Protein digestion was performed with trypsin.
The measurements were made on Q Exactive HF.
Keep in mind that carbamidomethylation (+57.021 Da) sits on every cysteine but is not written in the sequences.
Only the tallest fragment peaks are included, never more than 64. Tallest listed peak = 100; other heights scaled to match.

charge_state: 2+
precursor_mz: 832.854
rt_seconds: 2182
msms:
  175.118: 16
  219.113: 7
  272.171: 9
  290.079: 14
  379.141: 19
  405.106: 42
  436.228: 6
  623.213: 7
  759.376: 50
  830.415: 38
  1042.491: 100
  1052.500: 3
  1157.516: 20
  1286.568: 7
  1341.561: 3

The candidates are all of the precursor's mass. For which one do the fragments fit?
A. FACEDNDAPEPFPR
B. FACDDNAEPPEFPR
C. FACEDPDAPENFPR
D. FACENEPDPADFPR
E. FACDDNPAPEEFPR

FACEDPDAPENFPR, listed as C.

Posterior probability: 99%
Peak identities:
y(9)	1042.49
y(6)	759.38
internal CED	405.11
y(7)	830.42
y(10)	1157.52
b(3)	379.14
y(1)	175.12
internal CE	290.08
y(2)	272.17
b(2)	219.11
b(5)	623.21
y(11)	1286.57